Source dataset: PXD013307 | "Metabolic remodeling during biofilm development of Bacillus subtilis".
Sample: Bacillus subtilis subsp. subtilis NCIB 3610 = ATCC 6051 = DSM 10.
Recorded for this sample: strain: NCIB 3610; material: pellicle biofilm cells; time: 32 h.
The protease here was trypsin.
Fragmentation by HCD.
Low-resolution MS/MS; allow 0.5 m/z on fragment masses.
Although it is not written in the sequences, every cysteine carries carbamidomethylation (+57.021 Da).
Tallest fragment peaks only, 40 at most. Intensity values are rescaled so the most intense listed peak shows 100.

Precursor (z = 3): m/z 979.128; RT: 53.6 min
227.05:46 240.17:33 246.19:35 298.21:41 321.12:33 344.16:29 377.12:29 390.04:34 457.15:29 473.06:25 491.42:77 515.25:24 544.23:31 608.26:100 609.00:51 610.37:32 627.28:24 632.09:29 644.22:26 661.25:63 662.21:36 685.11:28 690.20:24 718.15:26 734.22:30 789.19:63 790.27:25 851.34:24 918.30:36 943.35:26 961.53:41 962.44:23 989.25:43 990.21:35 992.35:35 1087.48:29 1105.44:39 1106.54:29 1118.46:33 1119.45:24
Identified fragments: 246.19 [y2], 377.12 [y3], 491.42 [y4], 661.25 [y6], 789.19 [y7], 918.30 [y8], 989.25 [y9], 1118.46 [y10], 608.26 [y11++], 992.35 [b10], 1105.44 [b11], 473.06 [y4-H2O], 644.22 [y6-NH3], 632.09 [b7-NH3], 734.22 [a8], 1087.48 [y20++ or b11-H2O], 790.27 [y7 isotope], 1106.54 [b11 isotope], 1119.45 [y10 isotope]
Best hit: AGGYEGNIDDLIIGCATPEAEQGLNMAR
Confidence: 0.90
Modified residues: only the fixed ones
Calculated mass: 2934.3488 Da
Share of listed intensity explained: 53%
Bonds covered: 11 of 27
From protein: 3-ketoacyl-CoA thiolase (fadA, O32177)
Neutral mass: 2934.362 Da
Residues the ladder does not order: A1-D10, I12-T17, G23-L24, A27-R28